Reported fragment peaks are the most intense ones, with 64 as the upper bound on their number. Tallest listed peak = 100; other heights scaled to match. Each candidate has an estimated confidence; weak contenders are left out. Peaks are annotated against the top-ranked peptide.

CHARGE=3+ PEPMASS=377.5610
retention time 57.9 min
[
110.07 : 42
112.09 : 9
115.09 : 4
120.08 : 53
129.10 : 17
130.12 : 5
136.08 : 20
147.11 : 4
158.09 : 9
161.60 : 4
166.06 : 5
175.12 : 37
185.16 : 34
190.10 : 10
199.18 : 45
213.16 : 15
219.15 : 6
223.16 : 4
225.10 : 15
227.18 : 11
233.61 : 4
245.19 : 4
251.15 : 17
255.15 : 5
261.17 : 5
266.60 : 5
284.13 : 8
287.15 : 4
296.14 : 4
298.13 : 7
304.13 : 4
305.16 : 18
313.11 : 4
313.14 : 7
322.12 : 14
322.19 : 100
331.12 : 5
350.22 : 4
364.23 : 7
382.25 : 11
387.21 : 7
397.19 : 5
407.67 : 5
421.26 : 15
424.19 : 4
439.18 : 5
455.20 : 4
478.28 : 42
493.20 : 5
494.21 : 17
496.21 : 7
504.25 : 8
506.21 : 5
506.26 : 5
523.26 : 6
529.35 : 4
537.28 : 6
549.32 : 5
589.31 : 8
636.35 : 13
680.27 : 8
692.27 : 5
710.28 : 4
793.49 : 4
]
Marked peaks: 110.07 (Imm-H) | 227.18 (y2-H2O) | 245.19 (y2) | 364.23 (y3-H2O) | 382.25 (y3) | 537.28 (b6) | 636.35 (b7) | 793.49 (y8)
Call: LSHAGAVIHLL [leaning, 75%]

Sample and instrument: Digestion protease: trypsin. Acquisition details: instrument Orbitrap Exploris 480, fragmentation HCD.